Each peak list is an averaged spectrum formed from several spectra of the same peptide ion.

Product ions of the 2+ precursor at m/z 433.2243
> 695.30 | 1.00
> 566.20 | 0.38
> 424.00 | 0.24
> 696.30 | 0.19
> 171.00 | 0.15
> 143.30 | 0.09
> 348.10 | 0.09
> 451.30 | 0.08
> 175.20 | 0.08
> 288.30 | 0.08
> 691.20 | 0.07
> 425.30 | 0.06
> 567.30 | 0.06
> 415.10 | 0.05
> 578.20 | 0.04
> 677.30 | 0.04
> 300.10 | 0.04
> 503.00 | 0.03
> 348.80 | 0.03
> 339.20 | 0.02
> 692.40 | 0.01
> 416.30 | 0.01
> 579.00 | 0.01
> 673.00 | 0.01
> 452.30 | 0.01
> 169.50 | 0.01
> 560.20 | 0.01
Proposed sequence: LGEDYIR
Match confidence: firm
Close rivals: none close
Modifications: none; Calculated mass: 864.4341 Da; Cleavages seen: 5 of 6; Protein match: Dipeptide transport system permease protein DppB (dppB, P0AEF8); Residues: 232-238; Order not fixed by the main ion series: L1-G2
Explained peaks:
| m/z | ion |
|---|---|
| 175.20 | y1 |
| 288.30 | y2 |
| 451.30 | y3 |
| 566.20 | y4 |
| 695.30 | y5 |
| 348.10 | y5²⁺ |
| 171.00 | b2 |
| 300.10 | b3 |
| 415.10 | b4 |
| 578.20 | b5 |
| 691.20 | b6 |
| 677.30 | y5-H2O |
| 339.20 | y5-H2O²⁺ |
| 560.20 | b5-H2O |
| 143.30 | a2 |
| 424.00 | prec-H2O²⁺ |
| 416.30 | b4 iso1 |
| 452.30 | y3 iso1 |
| 567.30 | y4 iso1 |
| 696.30 | y5 iso1 |

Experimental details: Origin (species): Escherichia coli. Frag. method: CID. Fragment masses are of low resolution, good to about 0.5 m/z.